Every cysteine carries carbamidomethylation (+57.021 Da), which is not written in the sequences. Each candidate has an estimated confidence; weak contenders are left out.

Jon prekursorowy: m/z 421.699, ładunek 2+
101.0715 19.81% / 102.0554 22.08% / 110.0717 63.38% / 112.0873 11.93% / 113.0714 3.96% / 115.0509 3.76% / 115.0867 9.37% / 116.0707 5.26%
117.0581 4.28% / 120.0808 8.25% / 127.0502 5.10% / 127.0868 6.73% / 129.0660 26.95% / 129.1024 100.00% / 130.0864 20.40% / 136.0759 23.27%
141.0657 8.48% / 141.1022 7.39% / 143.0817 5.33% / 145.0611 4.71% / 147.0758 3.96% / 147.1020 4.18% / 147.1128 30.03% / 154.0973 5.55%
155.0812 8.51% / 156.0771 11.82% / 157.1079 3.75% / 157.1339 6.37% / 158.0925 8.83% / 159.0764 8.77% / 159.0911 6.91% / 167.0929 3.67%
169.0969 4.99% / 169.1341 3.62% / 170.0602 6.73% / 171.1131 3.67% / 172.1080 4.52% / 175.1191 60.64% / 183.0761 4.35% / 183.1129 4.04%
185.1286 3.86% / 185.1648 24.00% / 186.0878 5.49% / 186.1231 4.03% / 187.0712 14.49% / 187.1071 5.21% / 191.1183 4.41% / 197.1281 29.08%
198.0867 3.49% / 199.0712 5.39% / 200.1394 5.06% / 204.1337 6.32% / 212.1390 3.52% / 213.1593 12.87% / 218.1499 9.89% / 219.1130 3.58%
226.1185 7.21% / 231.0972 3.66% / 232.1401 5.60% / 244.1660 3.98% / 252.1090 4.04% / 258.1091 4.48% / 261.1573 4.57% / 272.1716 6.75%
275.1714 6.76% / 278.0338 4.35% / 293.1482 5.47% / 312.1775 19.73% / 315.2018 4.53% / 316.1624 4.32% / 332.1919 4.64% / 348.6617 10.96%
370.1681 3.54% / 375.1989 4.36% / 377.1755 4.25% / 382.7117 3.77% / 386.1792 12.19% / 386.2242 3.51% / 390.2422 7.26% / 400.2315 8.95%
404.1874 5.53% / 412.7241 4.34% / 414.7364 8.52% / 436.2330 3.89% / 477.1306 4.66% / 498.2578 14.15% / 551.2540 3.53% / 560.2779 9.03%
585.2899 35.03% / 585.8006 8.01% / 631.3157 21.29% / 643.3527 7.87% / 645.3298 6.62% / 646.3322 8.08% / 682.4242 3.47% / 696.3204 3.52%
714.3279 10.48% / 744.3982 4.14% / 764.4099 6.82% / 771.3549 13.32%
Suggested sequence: AGESWHR (prob. 0.99)
Modifications: none; Calculated monoisotopic mass: 841.3831 Da; Explained intensity: 35%; Backbone bonds with an ion: 6 of 6; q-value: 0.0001; Protein match: EF-hand domain-containing protein (CHLRE_07g334450v5, A0A2K3DK57); Species: Chlamydomonas reinhardtii
Ions assigned: 101.0715 (a2), 102.0554 (immonium E), 110.0717 (immonium H), 112.0873 (immonium R-17), 129.0660 (b2), 157.1079 (y1-18), 158.0925 (y1-17), 159.0911 (immonium W), 175.1191 (y1), 258.1091 (b3), 293.1482 (y4^2), 312.1775 (y2), 348.6617 (y5-18^2), 377.1755 (y6-18^2), 386.1792 (y6^2), 498.2578 (y3), 585.2899 (y4), 696.3204 (y5-18), 714.3279 (y5), 771.3549 (y6)

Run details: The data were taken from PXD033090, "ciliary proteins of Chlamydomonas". The sample material stems from Chlamydomonas reinhardtii. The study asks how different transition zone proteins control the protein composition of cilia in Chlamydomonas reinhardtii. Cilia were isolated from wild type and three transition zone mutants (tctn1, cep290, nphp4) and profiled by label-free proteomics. The sample: strain: 21gr (CC-1690, mt+); genotype: wild type; material: cilia. Cleaved with trypsin. Data were collected with HCD fragmentation on Q Exactive HF.